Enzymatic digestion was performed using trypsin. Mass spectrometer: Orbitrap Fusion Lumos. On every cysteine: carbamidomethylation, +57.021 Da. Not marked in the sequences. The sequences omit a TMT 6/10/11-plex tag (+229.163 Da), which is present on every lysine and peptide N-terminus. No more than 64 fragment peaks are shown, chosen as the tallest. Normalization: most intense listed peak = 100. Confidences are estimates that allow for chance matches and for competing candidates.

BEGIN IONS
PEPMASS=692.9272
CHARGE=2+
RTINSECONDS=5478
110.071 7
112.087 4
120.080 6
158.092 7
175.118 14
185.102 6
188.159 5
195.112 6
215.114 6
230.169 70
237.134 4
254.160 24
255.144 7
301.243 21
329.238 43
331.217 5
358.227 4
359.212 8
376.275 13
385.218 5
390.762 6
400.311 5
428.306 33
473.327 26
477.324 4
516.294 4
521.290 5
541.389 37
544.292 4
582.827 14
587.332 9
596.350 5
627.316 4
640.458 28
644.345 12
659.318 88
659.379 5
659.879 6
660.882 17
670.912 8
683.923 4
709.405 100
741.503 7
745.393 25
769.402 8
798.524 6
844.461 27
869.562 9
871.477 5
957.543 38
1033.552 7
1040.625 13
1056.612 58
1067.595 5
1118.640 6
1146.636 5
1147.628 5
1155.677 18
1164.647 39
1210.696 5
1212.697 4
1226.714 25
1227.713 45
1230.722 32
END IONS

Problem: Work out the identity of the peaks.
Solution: 175.118 y1; 644.345 y8; 745.393 y9; 844.461 y10; 957.543 y11; 1056.612 y12; 329.238 b1; 428.306 b2; 541.389 b3; 640.458 b4; 741.503 b5; 798.524 b6; 869.562 b7; 1040.625 b10; 158.092 y1-NH3; 215.114 y2-NH3; 385.218 y4-NH3; 627.316 y8-NH3; 301.243 a1; 400.311 a2; 683.923 precursor-H2O²⁺; 112.087 imm(R-NH3); 230.169 tag ion

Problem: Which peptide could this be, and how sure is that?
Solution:
#1 VVLVTGAGGGLGR 0.99

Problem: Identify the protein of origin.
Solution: Ketoreductase domain-containing protein (HSD17B4, A0ABI7YHU8), residues 11 to 23.

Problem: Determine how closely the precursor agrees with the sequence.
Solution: The error is -0.2 ppm relative to the theoretical m/z of 692.9273.

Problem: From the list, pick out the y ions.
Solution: y1, y8, y9, y10, y11 and y12.

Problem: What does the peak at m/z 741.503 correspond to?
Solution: Assignment for m/z 741.503: b5, i.e. the first 5 residues (VVLVT), charge 1+.